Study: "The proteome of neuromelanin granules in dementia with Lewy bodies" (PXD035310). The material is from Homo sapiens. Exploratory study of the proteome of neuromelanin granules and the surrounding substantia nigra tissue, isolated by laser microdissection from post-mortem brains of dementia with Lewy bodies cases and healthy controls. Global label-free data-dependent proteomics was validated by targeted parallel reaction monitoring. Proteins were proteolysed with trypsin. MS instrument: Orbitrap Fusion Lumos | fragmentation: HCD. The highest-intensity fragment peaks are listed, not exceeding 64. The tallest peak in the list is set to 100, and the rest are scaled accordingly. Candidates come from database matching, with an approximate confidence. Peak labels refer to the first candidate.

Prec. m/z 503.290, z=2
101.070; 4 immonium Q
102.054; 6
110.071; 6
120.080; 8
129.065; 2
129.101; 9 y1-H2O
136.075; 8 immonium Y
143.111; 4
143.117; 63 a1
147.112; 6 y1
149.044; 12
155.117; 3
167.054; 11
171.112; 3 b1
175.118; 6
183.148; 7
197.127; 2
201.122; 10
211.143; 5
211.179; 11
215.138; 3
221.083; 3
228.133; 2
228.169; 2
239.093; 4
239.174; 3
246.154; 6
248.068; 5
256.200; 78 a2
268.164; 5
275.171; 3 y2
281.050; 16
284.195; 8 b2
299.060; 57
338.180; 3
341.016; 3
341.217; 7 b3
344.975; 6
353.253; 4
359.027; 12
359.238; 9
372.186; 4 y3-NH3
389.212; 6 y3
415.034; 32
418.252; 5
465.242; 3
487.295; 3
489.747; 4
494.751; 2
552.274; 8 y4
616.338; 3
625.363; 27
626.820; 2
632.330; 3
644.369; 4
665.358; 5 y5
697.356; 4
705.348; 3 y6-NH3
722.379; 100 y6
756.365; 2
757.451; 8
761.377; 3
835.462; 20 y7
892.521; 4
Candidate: [+57.0215]-LIGLYNQK
Estimated confidence: 85%
Not ruled out: another sequence or form - 15%
Mods: carbamidomethylation on the N-terminus
Formula: C46H76N12O13
Intensity explained: 49%
Backbone bonds with an ion: 7 of 7
From protein: Synaptic vesicle membrane protein VAT-1 homolog-like (VAT1L, Q9HCJ6)
Taxon: Homo sapiens
Observed mass: 1004.565 Da
Order not shown by the fragments: none